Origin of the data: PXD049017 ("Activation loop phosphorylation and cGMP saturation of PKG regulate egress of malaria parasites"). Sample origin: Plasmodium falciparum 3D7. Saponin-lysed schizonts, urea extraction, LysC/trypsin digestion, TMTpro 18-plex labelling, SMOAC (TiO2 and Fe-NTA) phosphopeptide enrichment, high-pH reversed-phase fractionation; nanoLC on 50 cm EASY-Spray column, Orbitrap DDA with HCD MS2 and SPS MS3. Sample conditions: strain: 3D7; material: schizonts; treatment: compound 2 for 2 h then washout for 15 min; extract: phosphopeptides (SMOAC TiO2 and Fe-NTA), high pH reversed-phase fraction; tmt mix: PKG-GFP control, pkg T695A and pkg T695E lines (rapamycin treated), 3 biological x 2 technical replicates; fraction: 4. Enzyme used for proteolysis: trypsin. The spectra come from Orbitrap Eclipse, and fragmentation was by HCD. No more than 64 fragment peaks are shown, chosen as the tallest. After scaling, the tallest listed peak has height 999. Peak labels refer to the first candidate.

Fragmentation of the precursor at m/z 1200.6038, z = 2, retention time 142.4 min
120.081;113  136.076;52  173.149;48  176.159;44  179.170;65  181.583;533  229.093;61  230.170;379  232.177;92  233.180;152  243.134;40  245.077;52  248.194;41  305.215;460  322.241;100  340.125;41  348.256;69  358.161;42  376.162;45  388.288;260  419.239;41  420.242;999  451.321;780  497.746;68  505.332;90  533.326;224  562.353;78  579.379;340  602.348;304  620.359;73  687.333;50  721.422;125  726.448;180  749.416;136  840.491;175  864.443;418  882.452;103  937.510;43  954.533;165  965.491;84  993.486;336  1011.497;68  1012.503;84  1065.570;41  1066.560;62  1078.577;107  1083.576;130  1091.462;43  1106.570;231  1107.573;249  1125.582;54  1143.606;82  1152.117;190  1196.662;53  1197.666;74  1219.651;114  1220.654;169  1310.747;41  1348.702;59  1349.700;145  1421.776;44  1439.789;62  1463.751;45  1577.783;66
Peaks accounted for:
  451.32 y1 +K(+304.21)
  579.38 y2 +Q
  726.45 y3 +F
  840.49 y4 +N
  954.53 y5 +N
  1083.58 y6 +E
  1196.66 y7 +L
  420.24 b1 +(+304.21)-D
  533.33 b2 +L
  1091.46 b6
  562.35 y2-17
  937.51 y5-17
  1065.57 y6-18
  1066.56 y6-17
  602.35 b3-98
  749.42 b4-98
  864.44 b5-98
  993.49 b6-98
  1106.57 b7-98
  1219.65 b8-98
  1348.70 b9-98
  505.33 a2
  229.09 internal NN
  243.13 internal EL
  245.08 internal DE
  358.16 internal DEL
  376.16 internal NNF
  120.08 F immonium
  305.22 cleaved tag
  1107.57 b7-98 M+1
  1197.67 y7 M+1
  1220.65 b8-98 M+1
Assignment: (+304.21)-DLS(+79.97)FDELLENNFQK(+304.21)
ID confidence: 0.99
Alternative assignments: none
Molecular formula: C92[13C]14H165N20[15N]4O36P
Theoretical neutral mass: 2399.1907 Da
Mass error: +1.0 ppm
Share of listed intensity explained: 65%
Bond coverage: 10 of 13
Stretches of unproven order: S3-E6